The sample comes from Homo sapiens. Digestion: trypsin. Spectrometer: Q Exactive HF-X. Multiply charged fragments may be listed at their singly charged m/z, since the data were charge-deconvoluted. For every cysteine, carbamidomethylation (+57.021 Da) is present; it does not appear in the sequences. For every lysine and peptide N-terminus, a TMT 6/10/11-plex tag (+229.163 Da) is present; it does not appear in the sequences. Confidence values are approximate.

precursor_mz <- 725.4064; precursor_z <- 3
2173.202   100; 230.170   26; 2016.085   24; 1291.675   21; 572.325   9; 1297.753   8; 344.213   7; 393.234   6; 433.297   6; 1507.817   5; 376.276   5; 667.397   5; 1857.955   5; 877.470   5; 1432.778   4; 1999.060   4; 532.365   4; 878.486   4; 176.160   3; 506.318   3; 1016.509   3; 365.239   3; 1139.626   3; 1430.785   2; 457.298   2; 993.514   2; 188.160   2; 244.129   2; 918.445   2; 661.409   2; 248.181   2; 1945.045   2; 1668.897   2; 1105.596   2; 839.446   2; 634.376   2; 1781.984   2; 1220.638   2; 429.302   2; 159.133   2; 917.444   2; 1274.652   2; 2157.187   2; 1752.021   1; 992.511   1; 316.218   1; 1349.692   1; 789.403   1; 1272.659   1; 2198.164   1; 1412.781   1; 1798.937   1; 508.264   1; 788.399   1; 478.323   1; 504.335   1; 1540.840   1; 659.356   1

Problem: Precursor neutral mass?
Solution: 2173.197 Da, found by subtracting 1.00728 from the m/z and multiplying the difference by 3.

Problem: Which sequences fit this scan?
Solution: YIQQDTKGDYQK (confidence 0.99)

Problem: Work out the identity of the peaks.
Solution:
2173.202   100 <unassigned>; 230.170   26 <intact tag>; 2016.085   24 <unassigned>; 1291.675   21 <unassigned>; 572.325   9 <unassigned>; 1297.753   8 <y7>; 344.213   7 <unassigned>; 393.234   6 <b1>; 433.297   6 <unassigned>; 1507.817   5 <b9>; 376.276   5 <y1>; 667.397   5 <y3>; 1857.955   5 <unassigned>; 877.470   5 <b5>; 1432.778   4 <unassigned>; 1999.060   4 <unassigned>; 532.365   4 <unassigned>; 878.486   4 <unassigned>; 176.160   3 <unassigned>; 506.318   3 <b2>; 1016.509   3 <unassigned>; 365.239   3 <a1>; 1139.626   3 <unassigned>; 1430.785   2 <unassigned>; 457.298   2 <unassigned>; 993.514   2 <unassigned>; 188.160   2 <unassigned>; 244.129   2 <unassigned>; 918.445   2 <unassigned>; 661.409   2 <unassigned>; 248.181   2 <unassigned>; 1945.045   2 <unassigned>; 1668.897   2 <y10>; 1105.596   2 <unassigned>; 839.446   2 <y5>; 634.376   2 <b3>; 1781.984   2 <y11>; 1220.638   2 <unassigned>; 429.302   2 <unassigned>; 159.133   2 <unassigned>; 917.444   2 <unassigned>; 1274.652   2 <unassigned>; 2157.187   2 <unassigned>; 1752.021   1 <unassigned>; 992.511   1 <unassigned>; 316.218   1 <unassigned>; 1349.692   1 <unassigned>; 789.403   1 <unassigned>; 1272.659   1 <unassigned>; 2198.164   1 <unassigned>; 1412.781   1 <y8>; 1798.937   1 <b11>; 508.264   1 <unassigned>; 788.399   1 <unassigned>; 478.323   1 <a2>; 504.335   1 <y2>; 1540.840   1 <y9>; 659.356   1 <unassigned>

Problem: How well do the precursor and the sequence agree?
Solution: m/z calculated: 725.4069. Resulting error: -0.6 ppm.